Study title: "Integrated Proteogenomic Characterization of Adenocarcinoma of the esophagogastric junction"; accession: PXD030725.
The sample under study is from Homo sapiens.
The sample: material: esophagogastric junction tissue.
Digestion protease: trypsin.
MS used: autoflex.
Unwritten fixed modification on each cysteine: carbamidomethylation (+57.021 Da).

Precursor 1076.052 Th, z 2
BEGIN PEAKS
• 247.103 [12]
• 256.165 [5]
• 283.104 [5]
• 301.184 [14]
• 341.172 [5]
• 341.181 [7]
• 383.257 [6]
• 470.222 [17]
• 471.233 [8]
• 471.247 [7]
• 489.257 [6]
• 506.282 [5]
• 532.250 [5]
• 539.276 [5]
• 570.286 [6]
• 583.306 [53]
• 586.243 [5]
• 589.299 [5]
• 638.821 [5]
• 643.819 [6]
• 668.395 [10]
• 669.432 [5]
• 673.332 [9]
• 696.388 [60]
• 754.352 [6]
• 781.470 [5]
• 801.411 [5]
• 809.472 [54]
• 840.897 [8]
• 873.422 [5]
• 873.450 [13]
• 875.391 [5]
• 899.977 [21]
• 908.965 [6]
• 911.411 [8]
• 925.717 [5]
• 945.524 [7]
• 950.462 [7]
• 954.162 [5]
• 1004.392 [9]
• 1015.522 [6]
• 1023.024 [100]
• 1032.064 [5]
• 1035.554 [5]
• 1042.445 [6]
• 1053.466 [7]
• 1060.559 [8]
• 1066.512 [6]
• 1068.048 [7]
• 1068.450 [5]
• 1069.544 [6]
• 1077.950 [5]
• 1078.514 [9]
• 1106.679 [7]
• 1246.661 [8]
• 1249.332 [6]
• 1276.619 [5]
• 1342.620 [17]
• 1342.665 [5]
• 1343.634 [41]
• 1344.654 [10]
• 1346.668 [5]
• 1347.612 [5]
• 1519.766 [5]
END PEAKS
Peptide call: (+26)-SGLGELILPENEPGSSIMPGK [40%]
Precursor neutral mass: 2150.089 Da
What each peak is:
ion	m/z
a(3)	256.165
y(3)	301.184
b(4)	341.181
b(5)	470.222
b(6)	583.306
a(7)	668.395
b(7)	696.388
b(8)	809.472
y(9)	873.450
b(10)	1035.554
y(13)	1342.620
b(15)	1519.766